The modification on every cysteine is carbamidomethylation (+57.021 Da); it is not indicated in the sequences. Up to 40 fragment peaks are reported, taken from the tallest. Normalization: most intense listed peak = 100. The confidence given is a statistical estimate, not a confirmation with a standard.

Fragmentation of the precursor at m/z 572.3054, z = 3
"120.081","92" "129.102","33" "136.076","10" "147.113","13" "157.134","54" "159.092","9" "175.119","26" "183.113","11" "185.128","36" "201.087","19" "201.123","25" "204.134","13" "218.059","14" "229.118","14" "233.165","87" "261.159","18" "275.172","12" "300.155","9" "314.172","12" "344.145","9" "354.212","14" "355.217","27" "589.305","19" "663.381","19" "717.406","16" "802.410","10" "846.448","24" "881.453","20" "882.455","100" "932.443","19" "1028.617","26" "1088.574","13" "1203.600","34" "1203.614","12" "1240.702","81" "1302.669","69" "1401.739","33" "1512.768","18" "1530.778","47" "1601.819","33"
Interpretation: LAEVVDELEKWQAGK
Conf.: 99%
Modifications: none
Backbone bonds with an ion: 12 of 14
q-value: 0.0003
Source protein: Ethylmalonyl-CoA decarboxylase (NEMVEDRAFT_v1g227269, A7SJU2)
Residues: 18-32
Order not fixed by the main ion series: E7-L8, W11-Q12
Fragment assignments:
147.113 → y1 +K
204.134 → y2 +G
275.172 → y3 +A
589.305 → y5 +WQ
717.406 → y6 +K
846.448 → y7 +E
1088.574 → y9 +EL
1203.600 → y10 +D
1302.669 → y11 +V
1401.739 → y12 +V
1530.778 → y13 +E
1601.819 → y14 +A
185.128 → b2 +LA
314.172 → b3 +E
129.102 → y1-H2O
1512.768 → y13-H2O
157.134 → a2
300.155 → internal AEV
344.145 → internal VDE
159.092 → Imm-W

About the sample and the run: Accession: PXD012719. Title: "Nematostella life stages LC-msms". The biological source of the sample is Nematostella vectensis. Peptides were generated by digestion with trypsin. The peptides were measured on Q Exactive. These are deconvoluted peaks, so an ion of higher charge, the precursor included, can appear at its 1+ m/z.